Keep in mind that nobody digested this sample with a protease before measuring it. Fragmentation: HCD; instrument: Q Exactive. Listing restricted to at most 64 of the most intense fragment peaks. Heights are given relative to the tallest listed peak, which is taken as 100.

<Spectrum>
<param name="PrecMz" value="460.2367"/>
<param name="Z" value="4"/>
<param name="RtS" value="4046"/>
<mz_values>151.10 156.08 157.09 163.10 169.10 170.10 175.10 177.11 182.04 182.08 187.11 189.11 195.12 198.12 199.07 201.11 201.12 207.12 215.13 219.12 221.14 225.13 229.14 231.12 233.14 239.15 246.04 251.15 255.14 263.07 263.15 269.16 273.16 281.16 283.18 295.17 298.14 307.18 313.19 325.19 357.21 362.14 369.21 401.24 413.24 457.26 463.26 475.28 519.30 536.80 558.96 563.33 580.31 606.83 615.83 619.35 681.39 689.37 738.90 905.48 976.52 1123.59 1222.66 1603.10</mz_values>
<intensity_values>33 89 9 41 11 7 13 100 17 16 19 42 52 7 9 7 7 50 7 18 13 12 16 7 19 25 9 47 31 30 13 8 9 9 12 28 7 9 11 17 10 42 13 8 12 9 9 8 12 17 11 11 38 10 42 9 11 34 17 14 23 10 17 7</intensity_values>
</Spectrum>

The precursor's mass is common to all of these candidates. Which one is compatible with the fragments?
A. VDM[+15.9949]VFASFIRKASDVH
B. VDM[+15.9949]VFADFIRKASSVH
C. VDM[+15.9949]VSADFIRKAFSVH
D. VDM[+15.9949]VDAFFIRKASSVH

A
Ion types: b and y; matched: 9 for A, 7 for B, 5 for C and 5 for D.

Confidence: 0.99
Peak labels:
| m/z | ion |
|---|---|
| 156.08 | y_1 |
| 362.14 | b_3 |
| 615.83 | y_11^2 |
| 580.31 | y_10^2 |
| 689.37 | y_12^2 |
| 255.14 | y_2 |
| 187.11 | a_2 |
| 536.80 | y_9^2 |
| 738.90 | y_13^2 |
| 606.83 | y_11-H2O^2 |
| 463.26 | y_8^2 |
| 298.14 | b_3-CH4SO |